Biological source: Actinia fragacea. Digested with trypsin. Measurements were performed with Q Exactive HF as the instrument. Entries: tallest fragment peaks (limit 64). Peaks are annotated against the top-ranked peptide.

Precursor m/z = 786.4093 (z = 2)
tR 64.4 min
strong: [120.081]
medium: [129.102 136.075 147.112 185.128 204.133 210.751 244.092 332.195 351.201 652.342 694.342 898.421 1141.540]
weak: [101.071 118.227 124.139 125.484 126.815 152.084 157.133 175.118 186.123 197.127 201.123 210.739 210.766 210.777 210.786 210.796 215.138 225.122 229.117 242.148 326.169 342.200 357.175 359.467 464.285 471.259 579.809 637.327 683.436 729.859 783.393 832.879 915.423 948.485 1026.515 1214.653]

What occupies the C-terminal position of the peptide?
K = lysine.

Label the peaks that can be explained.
{"immonium F": 120.081, "y1-H2O": 129.102, "y2": 204.133, "y10": 1141.540, "b2": 185.128, "y3": 351.201, "y8": 898.421, "y1": 147.112, "b3": 332.195, "y12++": 694.342, "a2": 157.133, "y7": 783.393, "internal-DI-CO": 201.123, "y13++": 729.859, "y4": 464.285, "y2-H2O": 186.123, "y9": 1026.515, "internal-DI": 229.117}

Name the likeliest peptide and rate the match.
LAFVDKDGFDIFGK (99%)

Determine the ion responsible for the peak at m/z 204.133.
The m/z 204.133 peak is y2, meaning the last 2 residues (GK), charge 1+.

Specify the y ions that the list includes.
y1, y2, y3, y4, y7, y8, y9, y10, y12 and y13.